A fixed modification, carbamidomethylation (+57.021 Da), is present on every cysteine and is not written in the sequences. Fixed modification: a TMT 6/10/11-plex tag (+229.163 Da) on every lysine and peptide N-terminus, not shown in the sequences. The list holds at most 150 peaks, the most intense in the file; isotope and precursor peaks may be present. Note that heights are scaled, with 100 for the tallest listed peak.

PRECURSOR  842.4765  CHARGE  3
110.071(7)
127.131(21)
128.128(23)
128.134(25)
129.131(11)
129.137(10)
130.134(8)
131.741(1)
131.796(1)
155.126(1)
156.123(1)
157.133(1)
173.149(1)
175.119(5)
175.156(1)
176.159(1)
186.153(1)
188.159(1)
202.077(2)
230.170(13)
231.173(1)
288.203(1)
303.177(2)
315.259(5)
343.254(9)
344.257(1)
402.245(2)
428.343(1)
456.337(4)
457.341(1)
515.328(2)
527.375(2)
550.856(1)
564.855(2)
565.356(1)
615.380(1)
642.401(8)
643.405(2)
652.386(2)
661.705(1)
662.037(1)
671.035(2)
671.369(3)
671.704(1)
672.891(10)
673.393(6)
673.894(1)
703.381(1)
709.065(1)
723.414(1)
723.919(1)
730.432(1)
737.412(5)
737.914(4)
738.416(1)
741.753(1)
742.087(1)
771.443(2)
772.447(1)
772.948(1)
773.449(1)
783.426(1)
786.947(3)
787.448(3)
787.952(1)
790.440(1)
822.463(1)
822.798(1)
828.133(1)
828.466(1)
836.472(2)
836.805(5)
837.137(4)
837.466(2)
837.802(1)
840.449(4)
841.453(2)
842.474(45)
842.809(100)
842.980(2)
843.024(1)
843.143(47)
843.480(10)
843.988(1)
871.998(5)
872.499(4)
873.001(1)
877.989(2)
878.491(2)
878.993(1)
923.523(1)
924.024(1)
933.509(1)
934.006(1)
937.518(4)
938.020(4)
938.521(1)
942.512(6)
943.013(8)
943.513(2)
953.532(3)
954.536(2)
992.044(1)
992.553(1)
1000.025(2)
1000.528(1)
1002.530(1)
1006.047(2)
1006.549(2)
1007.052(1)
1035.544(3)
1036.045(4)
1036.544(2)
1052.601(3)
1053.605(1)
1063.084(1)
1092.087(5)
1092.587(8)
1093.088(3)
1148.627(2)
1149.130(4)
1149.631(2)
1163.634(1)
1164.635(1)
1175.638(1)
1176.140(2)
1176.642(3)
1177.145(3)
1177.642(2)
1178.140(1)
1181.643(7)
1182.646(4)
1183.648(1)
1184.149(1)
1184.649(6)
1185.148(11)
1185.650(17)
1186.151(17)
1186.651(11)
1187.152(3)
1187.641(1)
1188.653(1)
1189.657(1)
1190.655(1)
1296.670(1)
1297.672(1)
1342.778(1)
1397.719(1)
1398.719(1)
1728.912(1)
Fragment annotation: {"175.119": "y(1)+ +R", "303.177": "y(3)+ +GA", "402.245": "y(4)+ +V", "515.328": "y(5)+ +I", "652.386": "y(6)+ +H", "783.426": "y(7)+ +M", "840.449": "y(8)+ +G", "953.532": "y(9)+ +L", "1052.601": "y(10)+ +V", "1181.643": "y(11)+ +E", "1296.670": "y(12)+ +D", "1397.719": "y(13)+ +T", "877.989": "y(14)++ +K", "942.512": "y(15)++ +E", "1000.025": "y(16)++ +D", "1035.544": "y(17)++ +A", "1092.087": "y(18)++ +I", "343.254": "b(1)+ +I", "456.337": "b(2)+ +I", "527.375": "b(3)+ +A", "642.401": "b(4)+ +D", "771.443": "b(5)+ +E", "564.855": "b(6)++ +K", "615.380": "b(7)++ +T", "672.891": "b(8)++ +D", "737.412": "b(9)++ +E", "786.947": "b(10)++ +V", "871.998": "b(12)++ +LG", "937.518": "b(13)++ +M", "1006.047": "b(14)++ +H", "1163.634": "y(11)-H2O+", "933.509": "y(15)-H2O++", "934.006": "y(15)-NH3++", "315.259": "a(1)+", "428.343": "a(2)+", "836.472": "parent-H2O+++", "836.805": "parent-NH3+++", "842.474": "parent+++", "703.381": "internal DEKT", "110.071": "Imm-H", "230.170": "cleaved tag", "127.131": "reporter ion", "128.128": "reporter ion", "128.134": "reporter ion", "129.131": "reporter ion", "129.137": "reporter ion", "130.134": "reporter ion", "231.173": "cleaved tag isotope", "344.257": "b(1)+ isotope", "457.341": "b(2)+ isotope", "565.356": "b(6)++ isotope", "643.405": "b(4)+ isotope", "673.393": "b(8)++ isotope", "673.894": "b(8)++ 2nd isotope", "737.914": "b(9)++ isotope", "738.416": "b(9)++ 2nd isotope", "772.447": "b(5)+ isotope", "787.448": "b(10)++ isotope", "787.952": "b(10)++ 2nd isotope", "837.137": "parent-NH3+++ isotope", "837.466": "parent-NH3+++ 2nd isotope", "837.802": "parent-NH3+++ 3rd isotope", "841.453": "y(8)+ isotope", "842.809": "parent+++ isotope", "843.143": "parent+++ 2nd isotope", "843.480": "parent+++ 3rd isotope", "872.499": "b(12)++ isotope", "873.001": "b(12)++ 2nd isotope", "878.491": "y(14)++ isotope", "878.993": "y(14)++ 2nd isotope", "938.020": "b(13)++ isotope", "938.521": "b(13)++ 2nd isotope", "943.013": "y(15)++ isotope", "943.513": "y(15)++ 2nd isotope", "954.536": "y(9)+ isotope", "1000.528": "y(16)++ isotope", "1006.549": "b(14)++ isotope", "1007.052": "b(14)++ 2nd isotope", "1036.045": "y(17)++ isotope", "1036.544": "y(17)++ 2nd isotope", "1053.605": "y(10)+ isotope", "1092.587": "y(18)++ isotope", "1093.088": "y(18)++ 2nd isotope", "1164.635": "y(11)-H2O+ isotope", "1182.646": "y(11)+ isotope", "1183.648": "y(11)+ 2nd isotope", "1297.672": "y(12)+ isotope", "1398.719": "y(13)+ isotope"}
Candidates, best first:
#1 IIADEKTDEVLGMHIVGAR | 0.99
PTMs: only the fixed ones
Formula: C105[13C]8H191N27[15N]2O33S
Cleavages seen: 17 of 18
Residues the ladder does not order: G17-A18

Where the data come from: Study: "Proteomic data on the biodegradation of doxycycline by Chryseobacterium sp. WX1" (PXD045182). Material from Chryseobacterium sp. P567 was analysed. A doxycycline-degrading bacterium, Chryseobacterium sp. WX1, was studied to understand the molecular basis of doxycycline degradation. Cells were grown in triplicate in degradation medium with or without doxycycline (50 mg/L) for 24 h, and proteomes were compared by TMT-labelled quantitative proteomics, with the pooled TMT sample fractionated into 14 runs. Sample details: strain: WX1; material: cells; time: 24 h; medium: doxycycline degradation medium. Digestion protease: trypsin. Instrument: Orbitrap Exploris 480 (fragmentation by HCD).